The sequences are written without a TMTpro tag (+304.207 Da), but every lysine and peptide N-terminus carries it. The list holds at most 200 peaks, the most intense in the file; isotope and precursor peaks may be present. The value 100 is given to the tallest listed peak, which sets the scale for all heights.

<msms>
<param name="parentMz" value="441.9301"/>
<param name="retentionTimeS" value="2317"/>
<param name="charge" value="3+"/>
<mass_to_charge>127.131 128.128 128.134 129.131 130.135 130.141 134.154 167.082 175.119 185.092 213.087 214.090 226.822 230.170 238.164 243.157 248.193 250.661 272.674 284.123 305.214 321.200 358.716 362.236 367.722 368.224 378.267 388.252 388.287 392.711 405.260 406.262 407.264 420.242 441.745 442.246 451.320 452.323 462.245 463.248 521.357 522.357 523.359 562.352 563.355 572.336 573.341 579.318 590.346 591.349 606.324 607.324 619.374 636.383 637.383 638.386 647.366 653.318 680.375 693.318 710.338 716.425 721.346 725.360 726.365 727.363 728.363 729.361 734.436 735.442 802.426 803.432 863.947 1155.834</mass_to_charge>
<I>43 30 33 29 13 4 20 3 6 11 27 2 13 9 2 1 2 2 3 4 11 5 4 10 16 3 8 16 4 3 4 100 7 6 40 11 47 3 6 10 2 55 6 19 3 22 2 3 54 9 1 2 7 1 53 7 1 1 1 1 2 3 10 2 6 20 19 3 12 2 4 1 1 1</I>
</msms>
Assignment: TPSPDAK
Confidence: 95%
Not ruled out: none close
Elemental formula: C46[13C]14H100N10[15N]4O18 | Theoretical neutral mass: 1322.7691 Da | Bonds covered: 5 of 6 | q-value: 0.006
Peak assignments:
  406.262 b1
  522.357 y2
  590.346 b3
  637.383 y3
  451.320 y1
  127.131 reporter
  128.134 reporter
  128.128 reporter
  129.131 reporter
  213.087 PD internal
  572.336 b3-H2O
  134.154 reporter
  562.352 a3
  367.722 y4 2+
  130.135 reporter
  734.436 y4
  185.092 PS internal
  305.214 intact tag
  591.349 b3 13C
  378.267 a1
  638.386 y3 13C
  407.264 b1 13C
  619.374 y3-H2O
  523.359 y2 13C
  358.716 y4-H2O 2+
  130.141 reporter
  284.123 PDA internal
  802.426 b5
  452.323 y1 13C
  368.224 y4 2+ 13C
  167.082 PS-H2O internal
  716.425 y4-H2O
  563.355 a3 13C
  573.341 b3-H2O 13C
  735.442 y4 13C
  214.090 PD internal 13C
  803.432 b5 13C

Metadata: Proteins were proteolysed with trypsin. MS instrument: Orbitrap Fusion Lumos.